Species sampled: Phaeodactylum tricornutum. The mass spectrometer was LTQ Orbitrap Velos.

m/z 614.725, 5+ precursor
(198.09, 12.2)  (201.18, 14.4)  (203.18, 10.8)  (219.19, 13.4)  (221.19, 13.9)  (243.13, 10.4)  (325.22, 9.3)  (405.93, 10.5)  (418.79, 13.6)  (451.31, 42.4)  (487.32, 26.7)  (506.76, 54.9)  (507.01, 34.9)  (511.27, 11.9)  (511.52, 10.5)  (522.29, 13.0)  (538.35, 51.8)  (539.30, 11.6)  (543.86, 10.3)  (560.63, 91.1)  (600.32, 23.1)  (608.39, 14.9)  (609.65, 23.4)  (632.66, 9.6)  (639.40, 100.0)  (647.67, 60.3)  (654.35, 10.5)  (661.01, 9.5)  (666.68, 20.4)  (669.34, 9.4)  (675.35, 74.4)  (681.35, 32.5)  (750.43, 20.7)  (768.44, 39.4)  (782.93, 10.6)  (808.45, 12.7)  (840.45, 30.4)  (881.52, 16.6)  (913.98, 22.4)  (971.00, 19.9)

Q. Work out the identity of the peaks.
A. y1 +K(+304.21) at 451.31 | y2 +S at 538.35 | y3 +T at 639.40 | y4 +E at 768.44 | y5 +L at 881.52 | b2++ +(+304.21)-VK(+304.21) at 418.79 | b3++ +H at 487.32 | b3+++ at 325.22 | b4++ +L at 543.86 | b5++ +E at 608.39 | b5+++ at 405.93 | b8++ +SM(+15.99)D at 782.93 | b8+++ at 522.29 | b9++ +D at 840.45 | b9+++ at 560.63 | b10++ +F at 913.98 | b10+++ at 609.65 | b11++ +N at 971.00 | b11+++ at 647.67 | b12+++ +T at 681.35 | y4-H2O at 750.43 | internal-LE at 243.13

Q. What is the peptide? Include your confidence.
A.
* (+304.21)-VK(+304.21)HLESM(+15.99)DDFNTM(+15.99)LETSK(+304.21): 99%

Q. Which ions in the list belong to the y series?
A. y1, y2, y3, y4 and y5.

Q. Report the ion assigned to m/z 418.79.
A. That's b2++ at m/z 418.79, in other words the first 2 residues (VK), charge 2+.

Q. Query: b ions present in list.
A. b2, b3, b4, b5, b8, b9, b10, b11 and b12.